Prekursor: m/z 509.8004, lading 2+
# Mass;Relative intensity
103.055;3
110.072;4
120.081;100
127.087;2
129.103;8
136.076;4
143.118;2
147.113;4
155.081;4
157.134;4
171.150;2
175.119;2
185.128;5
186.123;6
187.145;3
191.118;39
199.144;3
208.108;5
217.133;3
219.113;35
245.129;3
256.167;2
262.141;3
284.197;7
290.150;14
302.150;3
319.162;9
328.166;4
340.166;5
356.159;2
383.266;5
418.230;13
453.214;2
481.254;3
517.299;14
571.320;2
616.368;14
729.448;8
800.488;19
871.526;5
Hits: {"FAALVVVGDK": "high, 99%"}
Molecular formula: C48H79N11O13
Precursor error: +0.4 ppm
Backbone bonds with an ion: 9 of 9
Protein match: Small ribosomal subunit protein uS5 (rpsE, P21467)
Organism: Bacillus subtilis
Measured neutral mass: 1017.586 Da
Interpreted peaks: 120.081 = imm F, 191.118 = a2, 219.113 = b2, 800.488 = y8, 616.368 = y6, 290.150 = b3, 517.299 = y5, 418.230 = y4, 319.162 = y3, 729.448 = y7, 129.103 = y1-H2O, 284.197 = internal ALV, 383.266 = internal ALVV, 185.128 = internal AL, 871.526 = y9, 157.134 = internal AL-CO, 147.113 = y1, 199.144 = internal VV, 262.141 = y2, 256.167 = internal AAL, 171.150 = internal VV-CO

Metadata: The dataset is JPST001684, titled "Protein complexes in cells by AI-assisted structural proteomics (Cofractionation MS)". Species: Bacillus subtilis subsp. subtilis str. 168. The sample: strain: 168. Proteins were subjected to digestion with trypsin. Tandem mass spectra were obtained on Q Exactive.